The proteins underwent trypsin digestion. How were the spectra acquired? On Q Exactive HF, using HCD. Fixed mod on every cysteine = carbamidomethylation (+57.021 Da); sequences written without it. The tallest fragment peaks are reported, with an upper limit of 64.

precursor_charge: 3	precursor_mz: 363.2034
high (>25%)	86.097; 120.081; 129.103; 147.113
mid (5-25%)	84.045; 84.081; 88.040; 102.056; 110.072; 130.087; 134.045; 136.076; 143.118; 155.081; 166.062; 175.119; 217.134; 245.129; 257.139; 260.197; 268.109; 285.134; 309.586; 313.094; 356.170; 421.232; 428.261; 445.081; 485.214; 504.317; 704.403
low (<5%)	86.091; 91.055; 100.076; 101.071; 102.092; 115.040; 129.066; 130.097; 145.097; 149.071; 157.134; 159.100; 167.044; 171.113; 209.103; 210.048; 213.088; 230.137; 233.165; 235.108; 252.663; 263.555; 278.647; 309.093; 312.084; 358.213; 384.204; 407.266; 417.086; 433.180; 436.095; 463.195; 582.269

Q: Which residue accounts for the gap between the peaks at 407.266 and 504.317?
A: The match is proline (P): gap 97.051, residue mass 97.053.

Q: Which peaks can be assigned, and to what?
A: 147.113 [y1+ +K], 260.197 [y2+ +I], 407.266 [y3+ +F], 504.317 [y4+ +P], 252.663 [y4++], 704.403 [y6+ +AE], 421.232 [y7++ +H], 384.204 [b3+ +VFH], 129.103 [y1-H2O+], 130.087 [y1-NH3+], 209.103 [int(HA)], 217.134 [int(PF-CO)], 245.129 [int(PF)], 257.139 [int(FH-CO)], 285.134 [int(FH)], 356.170 [int(FHA)], 358.213 [int(PFI)], 485.214 [int(FHAE)], 84.045 [imm. E-H2O], 84.081 [imm. K-NH3], 86.097 [imm. L/I], 102.056 [imm. E], 110.072 [imm. H], 120.081 [imm. F]

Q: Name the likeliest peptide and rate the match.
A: VFHAEPFIK
How sure: 99%
Also possible: none close